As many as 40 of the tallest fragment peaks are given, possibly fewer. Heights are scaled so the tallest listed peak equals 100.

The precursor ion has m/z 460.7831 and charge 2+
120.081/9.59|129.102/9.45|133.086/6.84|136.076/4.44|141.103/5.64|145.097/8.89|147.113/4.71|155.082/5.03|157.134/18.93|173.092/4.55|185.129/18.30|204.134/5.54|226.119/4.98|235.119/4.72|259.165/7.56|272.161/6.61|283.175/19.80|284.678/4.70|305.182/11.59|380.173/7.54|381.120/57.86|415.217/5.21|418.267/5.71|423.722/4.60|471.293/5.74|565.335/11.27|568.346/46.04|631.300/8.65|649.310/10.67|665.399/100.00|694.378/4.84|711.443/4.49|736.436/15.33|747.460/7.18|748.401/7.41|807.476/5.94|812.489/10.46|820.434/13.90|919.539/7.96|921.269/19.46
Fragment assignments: 147.113 = y1+, 471.293 = y4+, 568.346 = y5+, 284.678 = y5++, 665.399 = y6+, 736.436 = y7+, 807.476 = y8+, 185.129 = b2+, 129.102 = y1-H2O+, 157.134 = a2+
First choice: LAAPPPINK
Est. probability: 99%
Modified residues: none; Molecular formula: C43H73N11O11; Theoretical neutral mass: 919.5491 Da; Precursor mass error: +2.8 ppm; Explained intensity: 44%; Bonds covered: 6 of 8; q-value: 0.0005; Protein match: Neuroblastoma suppressor of tumorigenicity 1 (NBL1, P41271); Position in protein: 16-24; Species: Homo sapiens; Neutral mass: 919.552 Da

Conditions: Sample source (organism): Homo sapiens. Recorded for this sample: material: primary tumor tissue (colon); clinical group: gastrointestinal stromal tumor; extract: HLA class I peptides (W6/32 immunoprecipitation). These peptides were analyzed without prior protease digestion. Source instrument: Orbitrap Ascend.